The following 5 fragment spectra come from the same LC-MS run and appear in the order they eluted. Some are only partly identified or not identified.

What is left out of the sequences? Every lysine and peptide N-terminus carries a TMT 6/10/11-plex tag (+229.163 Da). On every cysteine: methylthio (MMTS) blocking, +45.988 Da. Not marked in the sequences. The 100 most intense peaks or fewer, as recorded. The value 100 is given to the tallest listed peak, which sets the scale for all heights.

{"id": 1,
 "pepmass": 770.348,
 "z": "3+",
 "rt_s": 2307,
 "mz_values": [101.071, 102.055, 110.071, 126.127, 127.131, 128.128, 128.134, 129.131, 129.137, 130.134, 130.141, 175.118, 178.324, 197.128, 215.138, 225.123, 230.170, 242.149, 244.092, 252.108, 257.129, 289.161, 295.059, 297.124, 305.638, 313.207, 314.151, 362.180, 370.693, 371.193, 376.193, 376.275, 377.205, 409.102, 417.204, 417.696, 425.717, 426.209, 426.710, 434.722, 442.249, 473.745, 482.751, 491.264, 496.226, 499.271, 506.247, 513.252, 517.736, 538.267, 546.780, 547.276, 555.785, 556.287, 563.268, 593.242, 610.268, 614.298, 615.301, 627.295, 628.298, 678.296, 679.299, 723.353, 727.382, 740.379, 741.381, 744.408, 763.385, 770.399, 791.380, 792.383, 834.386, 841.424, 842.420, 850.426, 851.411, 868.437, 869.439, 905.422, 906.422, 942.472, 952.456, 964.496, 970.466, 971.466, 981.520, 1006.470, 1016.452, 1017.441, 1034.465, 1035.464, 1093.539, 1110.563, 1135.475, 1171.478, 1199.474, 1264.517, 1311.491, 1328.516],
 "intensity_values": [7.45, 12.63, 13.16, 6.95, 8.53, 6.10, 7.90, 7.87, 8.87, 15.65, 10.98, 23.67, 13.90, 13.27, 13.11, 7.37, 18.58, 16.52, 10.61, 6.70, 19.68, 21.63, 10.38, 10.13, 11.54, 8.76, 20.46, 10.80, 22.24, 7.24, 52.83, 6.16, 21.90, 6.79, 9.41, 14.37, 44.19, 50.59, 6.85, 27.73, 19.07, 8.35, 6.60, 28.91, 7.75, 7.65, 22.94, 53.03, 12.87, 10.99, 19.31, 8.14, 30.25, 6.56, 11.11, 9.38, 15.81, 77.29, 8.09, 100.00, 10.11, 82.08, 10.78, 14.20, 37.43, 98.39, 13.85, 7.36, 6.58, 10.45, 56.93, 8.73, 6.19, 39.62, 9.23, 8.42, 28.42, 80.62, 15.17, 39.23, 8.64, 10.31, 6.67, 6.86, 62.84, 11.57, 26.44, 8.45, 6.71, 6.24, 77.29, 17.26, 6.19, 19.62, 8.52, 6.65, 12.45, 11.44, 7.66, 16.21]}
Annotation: -
Suggested sequence: not identified

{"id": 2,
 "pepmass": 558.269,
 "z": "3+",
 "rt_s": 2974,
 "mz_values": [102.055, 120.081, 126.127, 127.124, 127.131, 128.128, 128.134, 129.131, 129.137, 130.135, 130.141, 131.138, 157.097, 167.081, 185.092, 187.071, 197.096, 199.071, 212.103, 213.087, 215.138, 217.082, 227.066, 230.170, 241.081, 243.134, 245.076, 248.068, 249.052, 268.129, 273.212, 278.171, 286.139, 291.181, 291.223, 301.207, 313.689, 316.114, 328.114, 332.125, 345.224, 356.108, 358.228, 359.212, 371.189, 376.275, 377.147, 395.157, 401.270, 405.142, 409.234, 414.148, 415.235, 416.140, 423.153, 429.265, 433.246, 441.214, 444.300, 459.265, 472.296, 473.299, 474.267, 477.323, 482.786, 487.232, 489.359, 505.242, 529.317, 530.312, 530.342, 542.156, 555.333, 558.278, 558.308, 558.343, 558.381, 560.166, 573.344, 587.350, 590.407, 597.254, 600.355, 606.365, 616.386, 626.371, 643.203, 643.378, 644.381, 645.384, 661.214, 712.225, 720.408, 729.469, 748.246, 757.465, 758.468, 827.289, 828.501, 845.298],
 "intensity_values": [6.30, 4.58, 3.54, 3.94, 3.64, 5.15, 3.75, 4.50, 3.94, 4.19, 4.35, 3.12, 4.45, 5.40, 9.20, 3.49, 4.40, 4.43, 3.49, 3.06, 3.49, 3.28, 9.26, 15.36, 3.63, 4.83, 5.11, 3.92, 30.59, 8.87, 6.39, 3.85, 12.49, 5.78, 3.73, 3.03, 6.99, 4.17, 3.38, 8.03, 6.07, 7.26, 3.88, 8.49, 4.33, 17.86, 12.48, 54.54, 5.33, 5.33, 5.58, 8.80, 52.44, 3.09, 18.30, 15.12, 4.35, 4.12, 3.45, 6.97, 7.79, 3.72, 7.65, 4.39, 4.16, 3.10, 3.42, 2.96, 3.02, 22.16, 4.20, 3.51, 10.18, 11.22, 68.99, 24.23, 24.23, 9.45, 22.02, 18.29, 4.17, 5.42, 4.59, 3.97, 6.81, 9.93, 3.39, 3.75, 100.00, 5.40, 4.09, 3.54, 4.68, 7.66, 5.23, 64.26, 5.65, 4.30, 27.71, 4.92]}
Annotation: -
Suggested sequence: unassigned

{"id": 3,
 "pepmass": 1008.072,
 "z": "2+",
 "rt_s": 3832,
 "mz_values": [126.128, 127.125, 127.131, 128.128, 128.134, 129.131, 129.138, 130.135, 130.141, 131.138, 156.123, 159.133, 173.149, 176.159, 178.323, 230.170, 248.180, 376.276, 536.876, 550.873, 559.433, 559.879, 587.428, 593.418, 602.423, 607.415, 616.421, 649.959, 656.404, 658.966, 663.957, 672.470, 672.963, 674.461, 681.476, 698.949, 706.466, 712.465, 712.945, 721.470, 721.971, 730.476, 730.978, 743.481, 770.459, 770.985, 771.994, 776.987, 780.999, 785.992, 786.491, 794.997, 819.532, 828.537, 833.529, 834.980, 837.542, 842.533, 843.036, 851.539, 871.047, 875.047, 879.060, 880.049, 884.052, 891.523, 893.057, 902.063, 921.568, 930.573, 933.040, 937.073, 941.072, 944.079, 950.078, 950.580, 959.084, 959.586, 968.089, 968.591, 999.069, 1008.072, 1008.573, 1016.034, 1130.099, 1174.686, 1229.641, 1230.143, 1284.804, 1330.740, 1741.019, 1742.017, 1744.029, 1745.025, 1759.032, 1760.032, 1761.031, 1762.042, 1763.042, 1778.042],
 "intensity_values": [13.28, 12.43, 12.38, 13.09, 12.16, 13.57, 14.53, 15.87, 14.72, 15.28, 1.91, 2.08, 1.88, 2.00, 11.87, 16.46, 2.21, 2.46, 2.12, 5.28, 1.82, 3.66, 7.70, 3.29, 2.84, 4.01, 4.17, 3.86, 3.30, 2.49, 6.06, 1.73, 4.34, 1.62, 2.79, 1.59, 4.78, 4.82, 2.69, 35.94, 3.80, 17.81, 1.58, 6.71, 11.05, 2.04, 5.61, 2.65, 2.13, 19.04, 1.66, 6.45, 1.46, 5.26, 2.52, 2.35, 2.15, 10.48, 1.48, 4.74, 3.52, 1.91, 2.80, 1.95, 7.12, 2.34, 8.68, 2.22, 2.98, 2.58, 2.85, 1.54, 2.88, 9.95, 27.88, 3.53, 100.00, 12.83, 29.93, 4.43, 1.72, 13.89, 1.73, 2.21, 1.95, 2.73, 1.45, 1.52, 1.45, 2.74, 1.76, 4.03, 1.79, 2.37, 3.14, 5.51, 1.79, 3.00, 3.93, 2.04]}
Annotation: -
Suggested sequence: unidentified

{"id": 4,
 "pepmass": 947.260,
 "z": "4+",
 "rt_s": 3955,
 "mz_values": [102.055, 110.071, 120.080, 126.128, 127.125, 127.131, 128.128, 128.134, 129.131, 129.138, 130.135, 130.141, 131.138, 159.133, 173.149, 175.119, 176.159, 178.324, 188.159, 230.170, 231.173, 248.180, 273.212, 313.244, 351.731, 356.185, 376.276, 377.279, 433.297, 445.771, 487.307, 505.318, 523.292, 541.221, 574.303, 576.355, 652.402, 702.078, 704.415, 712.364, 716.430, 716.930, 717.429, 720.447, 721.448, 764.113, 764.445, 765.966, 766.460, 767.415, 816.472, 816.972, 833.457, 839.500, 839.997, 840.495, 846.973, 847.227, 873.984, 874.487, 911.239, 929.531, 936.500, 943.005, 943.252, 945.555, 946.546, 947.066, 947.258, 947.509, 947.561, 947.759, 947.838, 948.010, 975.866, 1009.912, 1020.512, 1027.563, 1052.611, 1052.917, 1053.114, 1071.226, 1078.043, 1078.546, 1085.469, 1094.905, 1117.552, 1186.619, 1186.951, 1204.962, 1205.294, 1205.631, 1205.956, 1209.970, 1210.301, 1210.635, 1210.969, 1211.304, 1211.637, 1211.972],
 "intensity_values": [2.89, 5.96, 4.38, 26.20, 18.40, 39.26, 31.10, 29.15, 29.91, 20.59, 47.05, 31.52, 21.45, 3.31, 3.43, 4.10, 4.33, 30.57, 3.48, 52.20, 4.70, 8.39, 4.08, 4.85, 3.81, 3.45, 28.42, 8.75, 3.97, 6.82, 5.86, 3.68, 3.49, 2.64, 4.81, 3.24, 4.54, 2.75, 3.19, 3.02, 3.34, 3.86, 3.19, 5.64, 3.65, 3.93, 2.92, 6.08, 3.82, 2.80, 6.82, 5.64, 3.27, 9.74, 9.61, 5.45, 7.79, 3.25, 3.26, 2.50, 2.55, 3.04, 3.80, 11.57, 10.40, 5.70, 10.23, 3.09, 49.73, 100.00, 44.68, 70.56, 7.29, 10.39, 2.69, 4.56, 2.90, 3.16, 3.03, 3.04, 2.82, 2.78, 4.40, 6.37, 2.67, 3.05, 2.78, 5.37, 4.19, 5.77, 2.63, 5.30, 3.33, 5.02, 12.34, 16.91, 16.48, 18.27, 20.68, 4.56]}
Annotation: -
Suggested sequence: unassigned

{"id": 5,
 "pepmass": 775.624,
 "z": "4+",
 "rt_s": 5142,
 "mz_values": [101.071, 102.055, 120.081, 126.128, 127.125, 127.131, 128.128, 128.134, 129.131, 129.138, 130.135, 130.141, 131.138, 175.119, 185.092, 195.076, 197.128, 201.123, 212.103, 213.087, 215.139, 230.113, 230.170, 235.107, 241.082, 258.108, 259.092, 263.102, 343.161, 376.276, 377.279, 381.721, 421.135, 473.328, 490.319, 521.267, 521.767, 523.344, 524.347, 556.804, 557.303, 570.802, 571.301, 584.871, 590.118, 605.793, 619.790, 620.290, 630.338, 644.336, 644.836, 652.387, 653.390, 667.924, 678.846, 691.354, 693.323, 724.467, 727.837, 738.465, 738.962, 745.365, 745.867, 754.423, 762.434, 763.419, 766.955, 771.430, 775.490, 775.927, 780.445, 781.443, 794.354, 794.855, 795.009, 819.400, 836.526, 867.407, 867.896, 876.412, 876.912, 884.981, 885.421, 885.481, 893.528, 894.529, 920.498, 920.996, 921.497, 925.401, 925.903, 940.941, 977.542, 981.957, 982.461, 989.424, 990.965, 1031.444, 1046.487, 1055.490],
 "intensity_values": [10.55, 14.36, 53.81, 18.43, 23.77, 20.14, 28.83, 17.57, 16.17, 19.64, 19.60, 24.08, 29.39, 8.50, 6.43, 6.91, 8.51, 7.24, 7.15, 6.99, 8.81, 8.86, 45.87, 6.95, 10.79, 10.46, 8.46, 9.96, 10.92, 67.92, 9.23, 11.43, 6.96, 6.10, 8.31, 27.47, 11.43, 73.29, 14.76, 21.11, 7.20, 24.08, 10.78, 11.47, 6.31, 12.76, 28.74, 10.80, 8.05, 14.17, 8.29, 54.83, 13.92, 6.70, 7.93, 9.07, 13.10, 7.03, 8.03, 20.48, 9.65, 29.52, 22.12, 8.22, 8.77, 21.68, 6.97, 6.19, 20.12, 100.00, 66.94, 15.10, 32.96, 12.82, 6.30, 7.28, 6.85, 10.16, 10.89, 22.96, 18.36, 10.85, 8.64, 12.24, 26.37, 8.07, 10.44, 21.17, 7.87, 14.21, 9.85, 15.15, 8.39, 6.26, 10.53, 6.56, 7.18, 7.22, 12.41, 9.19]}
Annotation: -
Suggested sequence: no reliable match

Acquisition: The biological source of the sample is Mus musculus. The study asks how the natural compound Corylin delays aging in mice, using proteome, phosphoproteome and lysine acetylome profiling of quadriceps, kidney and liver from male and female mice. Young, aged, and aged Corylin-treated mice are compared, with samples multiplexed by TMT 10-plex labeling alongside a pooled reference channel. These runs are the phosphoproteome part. Experimental condition: strain: C57BL/6J; material: quadriceps muscle; extract: TiO2 phosphopeptide enrichment (acetyl-lysine flow-through); sex: female; mixed groups: young, aged, aged + Corylin, pooled reference. The protein sample was treated with trypsin for digestion. Acquisition instrument: Orbitrap Fusion Lumos.